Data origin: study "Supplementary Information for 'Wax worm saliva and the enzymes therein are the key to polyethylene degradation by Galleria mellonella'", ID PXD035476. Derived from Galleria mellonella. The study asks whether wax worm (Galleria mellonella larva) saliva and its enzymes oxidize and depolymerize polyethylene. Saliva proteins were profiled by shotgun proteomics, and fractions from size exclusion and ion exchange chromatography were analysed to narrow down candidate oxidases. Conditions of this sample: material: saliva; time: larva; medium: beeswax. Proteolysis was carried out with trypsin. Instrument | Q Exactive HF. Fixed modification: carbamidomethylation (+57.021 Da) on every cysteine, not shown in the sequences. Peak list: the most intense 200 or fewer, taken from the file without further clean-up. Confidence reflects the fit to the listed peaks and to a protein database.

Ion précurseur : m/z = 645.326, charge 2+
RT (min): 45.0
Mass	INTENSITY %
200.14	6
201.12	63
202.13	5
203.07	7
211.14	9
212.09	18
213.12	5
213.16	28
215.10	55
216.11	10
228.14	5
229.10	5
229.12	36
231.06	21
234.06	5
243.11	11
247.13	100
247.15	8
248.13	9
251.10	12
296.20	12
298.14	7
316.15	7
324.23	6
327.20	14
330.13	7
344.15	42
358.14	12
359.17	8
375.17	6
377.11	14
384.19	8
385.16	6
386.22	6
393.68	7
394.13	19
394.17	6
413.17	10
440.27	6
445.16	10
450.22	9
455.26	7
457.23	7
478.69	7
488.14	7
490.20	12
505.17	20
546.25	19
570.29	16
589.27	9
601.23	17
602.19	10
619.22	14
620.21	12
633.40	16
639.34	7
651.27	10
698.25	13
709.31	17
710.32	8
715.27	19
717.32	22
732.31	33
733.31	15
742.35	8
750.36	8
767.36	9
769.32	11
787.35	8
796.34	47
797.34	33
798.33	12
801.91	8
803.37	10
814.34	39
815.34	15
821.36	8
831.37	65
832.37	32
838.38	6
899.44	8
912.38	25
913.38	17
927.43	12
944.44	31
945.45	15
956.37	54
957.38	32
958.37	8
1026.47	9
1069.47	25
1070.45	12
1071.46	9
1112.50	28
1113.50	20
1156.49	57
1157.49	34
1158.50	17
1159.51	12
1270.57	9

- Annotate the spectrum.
  y2 = 247.13, b2 = 213.16, b3 = 327.20, b4 = 455.26, b5 = 570.29, b6 = 717.32, b7 = 831.37, b8 = 944.44, y2-H2O = 229.12, b7-NH3 = 814.34, b8-NH3 = 927.43, a7 = 803.37, internal NQD = 358.14, internal M[Oxidation]NL = 375.17, internal DM[Oxidation]N = 377.11, internal DM[Oxidation]NL = 490.20, internal NQDM[Oxidation] = 505.17, y2 isotope = 248.13, b7-NH3 isotope = 815.34, b7 isotope = 832.37, b8 isotope = 945.45

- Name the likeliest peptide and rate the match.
    VINQDM[Oxidation]NLVDL - 99%

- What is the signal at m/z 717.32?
  m/z 717.32 represents b6, namely the first 6 residues (VINQDM), charge 1+.

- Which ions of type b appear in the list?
  b2, b3, b4, b5, b6, b7 and b8.